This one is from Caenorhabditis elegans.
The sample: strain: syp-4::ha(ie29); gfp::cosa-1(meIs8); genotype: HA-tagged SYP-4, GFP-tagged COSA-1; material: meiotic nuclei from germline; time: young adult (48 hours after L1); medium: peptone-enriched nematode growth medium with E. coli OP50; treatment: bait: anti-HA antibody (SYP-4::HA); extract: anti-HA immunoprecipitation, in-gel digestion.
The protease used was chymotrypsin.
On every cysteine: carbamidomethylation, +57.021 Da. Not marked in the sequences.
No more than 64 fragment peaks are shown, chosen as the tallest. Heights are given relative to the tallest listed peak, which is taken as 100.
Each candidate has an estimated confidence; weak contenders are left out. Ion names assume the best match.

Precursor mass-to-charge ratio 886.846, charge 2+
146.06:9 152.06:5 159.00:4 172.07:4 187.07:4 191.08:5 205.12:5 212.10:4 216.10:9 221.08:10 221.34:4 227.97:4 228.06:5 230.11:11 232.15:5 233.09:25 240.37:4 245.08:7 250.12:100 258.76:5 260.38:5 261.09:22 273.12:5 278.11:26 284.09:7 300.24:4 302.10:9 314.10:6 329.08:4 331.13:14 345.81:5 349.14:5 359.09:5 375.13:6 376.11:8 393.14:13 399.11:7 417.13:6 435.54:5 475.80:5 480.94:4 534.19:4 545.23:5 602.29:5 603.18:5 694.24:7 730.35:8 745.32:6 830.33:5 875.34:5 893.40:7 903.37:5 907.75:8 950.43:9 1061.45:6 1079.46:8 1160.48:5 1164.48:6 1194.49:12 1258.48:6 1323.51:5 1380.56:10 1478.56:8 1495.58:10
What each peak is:
ion	m/z
y2	221.08
y3	349.14
y9	893.40
y10	950.43
y11	1079.46
y12	1194.49
y14	1380.56
y15	1495.58
b2	278.11
b3	393.14
b6	694.24
b13	1323.51
y3-H2O	331.13
y11-H2O	1061.45
y15-NH3	1478.56
b2-NH3	261.09
b3-H2O	375.13
b3-NH3	376.11
a2	250.12
internal GN	172.07
internal GE	187.07
internal TQ-H2O	212.10
internal NT	216.10
internal TQ	230.11
internal ED	245.08
internal GNT	273.12
internal DGE-H2O	284.09
internal DGE	302.10
internal DGED	417.13
Proposed sequence: NYDGEDEGKGSGNTQSD
Match probability: 0.99
Mods: none; Elemental formula: C68H101N21O35; Source protein: Synaptonemal complex protein 4 (syp-4, Q9N5K3); Protein positions: 544-560; Measured neutral mass: 1771.677 Da; Cleavage: one end was not made by the enzyme